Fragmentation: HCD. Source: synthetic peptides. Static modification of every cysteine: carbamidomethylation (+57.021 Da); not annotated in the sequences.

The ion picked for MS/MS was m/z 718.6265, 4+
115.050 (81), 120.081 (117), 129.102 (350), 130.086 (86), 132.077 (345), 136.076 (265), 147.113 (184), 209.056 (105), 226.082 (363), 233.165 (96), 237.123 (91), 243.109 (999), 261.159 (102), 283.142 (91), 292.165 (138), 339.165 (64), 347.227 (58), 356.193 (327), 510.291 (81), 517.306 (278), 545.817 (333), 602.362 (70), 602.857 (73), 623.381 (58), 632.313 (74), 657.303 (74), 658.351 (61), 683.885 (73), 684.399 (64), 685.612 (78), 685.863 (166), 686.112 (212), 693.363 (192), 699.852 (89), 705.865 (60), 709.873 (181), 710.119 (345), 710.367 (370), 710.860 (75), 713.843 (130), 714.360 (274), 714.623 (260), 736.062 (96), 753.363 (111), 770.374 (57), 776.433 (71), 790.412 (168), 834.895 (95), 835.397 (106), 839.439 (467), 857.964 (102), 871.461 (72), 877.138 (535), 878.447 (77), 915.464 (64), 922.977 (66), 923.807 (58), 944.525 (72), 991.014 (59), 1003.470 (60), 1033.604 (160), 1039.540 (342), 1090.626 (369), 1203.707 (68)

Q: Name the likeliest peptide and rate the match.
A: NQIFYKPHEYGQYIGPGQKIYTVK
How sure: 0.99

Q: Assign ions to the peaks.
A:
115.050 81 unassigned
120.081 117 Imm-F
129.102 350 y1-H2O
130.086 86 y1-NH3
132.077 345 unassigned
136.076 265 Imm-Y
147.113 184 y1
209.056 105 unassigned
226.082 363 b2-NH3
233.165 96 int(IF-CO)
237.123 91 unassigned
243.109 999 b2
261.159 102 int(IF)
283.142 91 int(PGQ)
292.165 138 int(YK)
339.165 64 b3-NH3
347.227 58 y3
356.193 327 b3
510.291 81 y4
517.306 278 y9²⁺
545.817 333 y10²⁺
602.362 70 y11²⁺
602.857 73 unassigned
623.381 58 y5
632.313 74 unassigned
657.303 74 unassigned
658.351 61 unassigned
683.885 73 y12²⁺
684.399 64 unassigned
685.612 78 unassigned
685.863 166 unassigned
686.112 212 unassigned
693.363 192 y18³⁺
699.852 89 unassigned
705.865 60 unassigned
709.873 181 unassigned
710.119 345 unassigned
710.367 370 unassigned
710.860 75 unassigned
713.843 130 unassigned
714.360 274 unassigned
714.623 260 unassigned
736.062 96 y19³⁺
753.363 111 b12²⁺
770.374 57 unassigned
776.433 71 y14²⁺
790.412 168 y20³⁺
834.895 95 b13²⁺
835.397 106 b13²⁺ isotope
839.439 467 y21³⁺
857.964 102 y15²⁺
871.461 72 unassigned
877.138 535 y22³⁺
878.447 77 unassigned
915.464 64 unassigned
922.977 66 unassigned
923.807 58 unassigned
944.525 72 unassigned
991.014 59 y17²⁺
1003.470 60 unassigned
1033.604 160 y9
1039.540 342 y18²⁺
1090.626 369 y10
1203.707 68 y11

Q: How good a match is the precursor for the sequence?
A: That is an error of +0.5 ppm, since the calculated m/z is 718.6262.

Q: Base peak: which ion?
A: At m/z 243.109 the ion is b2, which denotes the first 2 residues (NQ), charge 1+.

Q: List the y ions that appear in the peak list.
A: y1, y3, y4, y5, y9, y10, y11, y12, y14, y15, y17, y18, y19, y20, y21 and y22.